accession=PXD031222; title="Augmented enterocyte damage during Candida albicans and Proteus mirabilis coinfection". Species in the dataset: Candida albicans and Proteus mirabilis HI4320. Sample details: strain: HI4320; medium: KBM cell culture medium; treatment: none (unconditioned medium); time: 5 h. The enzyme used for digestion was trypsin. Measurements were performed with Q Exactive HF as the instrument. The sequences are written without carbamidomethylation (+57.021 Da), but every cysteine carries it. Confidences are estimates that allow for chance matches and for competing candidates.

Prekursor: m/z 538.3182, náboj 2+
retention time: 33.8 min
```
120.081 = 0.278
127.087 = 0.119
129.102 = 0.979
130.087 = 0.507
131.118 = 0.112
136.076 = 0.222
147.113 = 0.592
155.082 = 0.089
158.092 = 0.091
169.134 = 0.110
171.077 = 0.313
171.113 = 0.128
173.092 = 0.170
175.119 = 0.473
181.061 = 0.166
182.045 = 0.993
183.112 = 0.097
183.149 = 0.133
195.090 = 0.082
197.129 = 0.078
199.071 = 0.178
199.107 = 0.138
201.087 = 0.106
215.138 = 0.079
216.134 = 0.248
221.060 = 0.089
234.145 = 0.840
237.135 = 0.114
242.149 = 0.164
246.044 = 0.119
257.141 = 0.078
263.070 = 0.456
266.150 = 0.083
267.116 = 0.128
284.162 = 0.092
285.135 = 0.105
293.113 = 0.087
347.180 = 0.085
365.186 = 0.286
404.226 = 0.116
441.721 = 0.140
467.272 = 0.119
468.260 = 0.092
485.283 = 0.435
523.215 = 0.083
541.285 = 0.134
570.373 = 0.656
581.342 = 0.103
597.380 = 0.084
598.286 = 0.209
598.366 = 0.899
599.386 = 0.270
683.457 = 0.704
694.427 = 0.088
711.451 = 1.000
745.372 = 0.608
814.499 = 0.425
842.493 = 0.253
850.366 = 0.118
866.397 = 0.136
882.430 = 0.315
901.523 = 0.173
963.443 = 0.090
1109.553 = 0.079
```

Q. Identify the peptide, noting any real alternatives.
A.
1. RAVASILMSK (almost certain)

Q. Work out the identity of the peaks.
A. 129.10 y1-H2O | 130.09 y1-NH3 | 147.11 y1 | 216.13 y2-H2O | 234.15 y2 | 242.15 int(AVA) | 365.19 y3 | 467.27 b5-H2O | 468.26 b5-NH3 | 485.28 b5 | 570.37 a6 | 581.34 b6-NH3 | 598.37 b6 | 683.46 a7 | 694.43 b7-NH3 | 711.45 b7 | 814.50 a8 | 842.49 b8 | 901.52 y9-H2O
Likely interfering peptide: DM[+15.9949]LQAGVHFGHQTR (3+, m/z 538.26): 175.12 y1 | 263.07 b2 | 404.23 y3 | 541.29 y4 | 745.37 y6 | 882.43 y7 | 1109.55 y10